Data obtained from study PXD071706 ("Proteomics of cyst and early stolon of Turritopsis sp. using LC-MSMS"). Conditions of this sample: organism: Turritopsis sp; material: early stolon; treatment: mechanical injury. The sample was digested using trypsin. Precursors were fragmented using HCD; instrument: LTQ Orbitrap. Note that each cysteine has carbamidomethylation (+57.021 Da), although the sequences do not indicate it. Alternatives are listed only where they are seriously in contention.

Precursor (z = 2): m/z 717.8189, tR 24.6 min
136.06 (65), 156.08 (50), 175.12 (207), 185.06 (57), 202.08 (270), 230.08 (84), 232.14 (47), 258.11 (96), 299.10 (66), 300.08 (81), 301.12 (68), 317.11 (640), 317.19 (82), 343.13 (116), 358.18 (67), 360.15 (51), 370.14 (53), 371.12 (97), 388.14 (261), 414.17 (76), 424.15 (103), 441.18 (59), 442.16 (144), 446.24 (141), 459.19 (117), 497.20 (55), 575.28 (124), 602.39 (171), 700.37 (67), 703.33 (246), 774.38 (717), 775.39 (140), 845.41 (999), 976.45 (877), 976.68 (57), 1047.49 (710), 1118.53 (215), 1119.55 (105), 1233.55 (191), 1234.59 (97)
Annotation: 175.12 (y(1) +R) | 317.19 (y(3) +AA) | 446.24 (y(4) +E) | 575.28 (y(5) +E) | 703.33 (y(6) +Q) | 774.38 (y(7) +A) | 845.41 (y(8) +A) | 976.45 (y(9) +M) | 1047.49 (y(10) +A) | 1118.53 (y(11) +A) | 1233.55 (y(12) +D) | 202.08 (b(2) +SN) | 317.11 (b(3) +D) | 388.14 (b(4) +A) | 459.19 (b(5) +A) | 185.06 (b(2)-NH3) | 299.10 (b(3)-H2O) | 300.08 (b(3)-NH3) | 370.14 (b(4)-H2O) | 371.12 (b(4)-NH3) | 441.18 (b(5)-H2O) | 442.16 (b(5)-NH3) | 360.15 (a(4)) | 230.08 (int(ND)) | 258.11 (int(QE)) | 301.12 (int(NDA))
Likeliest peptide: SNDAAMAAQEEAAR (secure)
Elemental formula: C55H91N19O24S
Explained intensity: 85%
Bond coverage: 11 of 13
Precursor neutral mass: 1433.623 Da
Residues whose order the peaks leave open: S1-N2